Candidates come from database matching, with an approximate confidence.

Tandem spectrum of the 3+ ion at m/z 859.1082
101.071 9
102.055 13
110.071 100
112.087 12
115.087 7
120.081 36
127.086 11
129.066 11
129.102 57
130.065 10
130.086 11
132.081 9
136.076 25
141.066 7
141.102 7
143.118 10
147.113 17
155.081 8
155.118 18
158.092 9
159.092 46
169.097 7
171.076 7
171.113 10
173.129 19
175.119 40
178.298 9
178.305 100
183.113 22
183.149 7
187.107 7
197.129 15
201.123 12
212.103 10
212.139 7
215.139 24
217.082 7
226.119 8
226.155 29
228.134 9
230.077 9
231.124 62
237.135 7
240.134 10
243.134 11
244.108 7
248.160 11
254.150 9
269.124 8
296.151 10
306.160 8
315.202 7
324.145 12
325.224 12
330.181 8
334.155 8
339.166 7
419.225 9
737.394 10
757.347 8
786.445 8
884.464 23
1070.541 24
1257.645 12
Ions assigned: 175.119 [y1 +R] | 737.394 [y6] | 884.464 [y7 +F] | 1070.541 [y8 +W] | 243.134 [b2 +EL] | 757.347 [b6] | 158.092 [y1-NH3] | 339.166 [b3-H2O] | 102.055 [a1] | 215.139 [a2] | 101.071 [imm(Q)] | 110.071 [imm(H)] | 112.087 [imm(R-NH3)] | 120.081 [imm(F)] | 159.092 [imm(W)]
Best hit: ELNDERLLEQKHWFSLFNTR
Est. probability: 0.90
Mods: none
Chemical formula: C116H175N33O34
Calculated mass: 2574.2979 Da
Error: +1.9 ppm
Matched intensity: 34%
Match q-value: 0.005
Observed mass: 2574.303 Da
Residues whose order the peaks leave open: E1-L2, N3-R6, L7-H12, S15-T19

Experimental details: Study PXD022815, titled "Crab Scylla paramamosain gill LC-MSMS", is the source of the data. The sample comes from Scylla paramamosain. The protein sample was treated with trypsin for digestion. Mass spectrometer: Orbitrap Fusion Lumos. Fragmentation method: HCD.